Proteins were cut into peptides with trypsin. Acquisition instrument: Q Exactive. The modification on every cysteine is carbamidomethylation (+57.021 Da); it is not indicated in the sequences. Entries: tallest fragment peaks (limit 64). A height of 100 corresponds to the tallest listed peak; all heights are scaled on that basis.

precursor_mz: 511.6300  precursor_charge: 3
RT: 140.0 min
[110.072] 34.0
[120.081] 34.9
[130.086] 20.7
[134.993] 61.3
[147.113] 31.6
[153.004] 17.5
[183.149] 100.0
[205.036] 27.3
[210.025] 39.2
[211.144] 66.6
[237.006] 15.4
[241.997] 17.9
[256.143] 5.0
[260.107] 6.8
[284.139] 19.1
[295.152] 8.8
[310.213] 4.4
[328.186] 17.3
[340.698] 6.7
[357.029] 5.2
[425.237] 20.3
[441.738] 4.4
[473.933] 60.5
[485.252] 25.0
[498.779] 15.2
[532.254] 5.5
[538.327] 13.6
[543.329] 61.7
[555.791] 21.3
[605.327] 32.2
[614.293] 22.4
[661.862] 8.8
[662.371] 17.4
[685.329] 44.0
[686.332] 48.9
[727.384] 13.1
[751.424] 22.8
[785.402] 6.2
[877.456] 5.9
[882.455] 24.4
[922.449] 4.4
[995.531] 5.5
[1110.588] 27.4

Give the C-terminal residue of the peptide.
Lysine, K.

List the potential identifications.
LPLVDIMAHPWIK [high, 99%]

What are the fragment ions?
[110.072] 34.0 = Imm-H
[120.081] 34.9 = none
[130.086] 20.7 = y_1-NH3
[134.993] 61.3 = none
[147.113] 31.6 = y_1
[153.004] 17.5 = none
[183.149] 100.0 = a_2
[205.036] 27.3 = none
[210.025] 39.2 = none
[211.144] 66.6 = b_2
[237.006] 15.4 = none
[241.997] 17.9 = none
[256.143] 5.0 = internal PW-CO
[260.107] 6.8 = none
[284.139] 19.1 = internal PW
[295.152] 8.8 = none
[310.213] 4.4 = internal PLV
[328.186] 17.3 = internal LVD
[340.698] 6.7 = y_5²⁺
[357.029] 5.2 = none
[425.237] 20.3 = internal PLVD
[441.738] 4.4 = y_7²⁺
[473.933] 60.5 = y_12³⁺
[485.252] 25.0 = none
[498.779] 15.2 = none
[532.254] 5.5 = none
[538.327] 13.6 = b_5
[543.329] 61.7 = y_4
[555.791] 21.3 = y_9²⁺
[605.327] 32.2 = y_10²⁺
[614.293] 22.4 = none
[661.862] 8.8 = y_11²⁺
[662.371] 17.4 = none
[685.329] 44.0 = none
[686.332] 48.9 = none
[727.384] 13.1 = none
[751.424] 22.8 = y_6
[785.402] 6.2 = none
[877.456] 5.9 = none
[882.455] 24.4 = y_7
[922.449] 4.4 = none
[995.531] 5.5 = none
[1110.588] 27.4 = y_9